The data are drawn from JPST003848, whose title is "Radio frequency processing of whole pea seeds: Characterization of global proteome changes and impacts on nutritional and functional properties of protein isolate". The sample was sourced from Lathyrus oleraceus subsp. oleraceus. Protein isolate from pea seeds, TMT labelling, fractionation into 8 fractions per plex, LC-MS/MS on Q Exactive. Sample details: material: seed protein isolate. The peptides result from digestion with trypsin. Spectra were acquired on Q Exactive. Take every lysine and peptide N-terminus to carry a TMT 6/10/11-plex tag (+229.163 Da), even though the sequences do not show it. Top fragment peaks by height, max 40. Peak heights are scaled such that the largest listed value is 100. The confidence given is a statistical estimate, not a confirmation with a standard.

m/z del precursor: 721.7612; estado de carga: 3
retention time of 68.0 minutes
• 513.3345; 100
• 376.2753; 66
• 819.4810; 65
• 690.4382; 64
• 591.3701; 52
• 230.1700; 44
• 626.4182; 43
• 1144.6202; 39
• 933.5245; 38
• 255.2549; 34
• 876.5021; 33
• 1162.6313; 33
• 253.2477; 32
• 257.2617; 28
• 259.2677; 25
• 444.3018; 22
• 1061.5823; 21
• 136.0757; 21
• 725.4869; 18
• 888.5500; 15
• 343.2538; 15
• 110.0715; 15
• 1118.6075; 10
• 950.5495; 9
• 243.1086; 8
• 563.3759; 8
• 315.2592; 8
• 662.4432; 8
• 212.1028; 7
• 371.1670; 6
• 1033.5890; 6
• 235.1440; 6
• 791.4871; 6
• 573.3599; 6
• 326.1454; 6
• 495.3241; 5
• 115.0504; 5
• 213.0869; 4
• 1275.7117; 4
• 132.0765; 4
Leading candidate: LTFVEGGQTLYVLHK
Chance of being right: 99%
Modifications: only the fixed ones
Elemental formula: C96[13C]8H165N21[15N]2O26
Mass error: +5.2 ppm
Matched intensity: 82%
Bond coverage: 14 of 14
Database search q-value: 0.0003
Observed mass: 2162.262 Da
Matched peaks:
- 376.2753: y1
- 513.3345: y2
- 626.4182: y3
- 725.4869: y4
- 888.5500: y5
- 343.2538: b1
- 444.3018: b2
- 591.3701: b3
- 690.4382: b4
- 819.4810: b5
- 876.5021: b6
- 933.5245: b7
- 1061.5823: b8
- 1162.6313: b9
- 1275.7117: b10
- 495.3241: y2-H2O
- 573.3599: b3-H2O
- 1144.6202: b9-H2O
- 315.2592: a1
- 563.3759: a3
- 662.4432: a4
- 791.4871: a5
- 1033.5890: a8
- 115.0504: int. GG
- 243.1086: int. GGQ
- 110.0715: imm H
- 136.0757: imm Y
- 230.1700: intact tag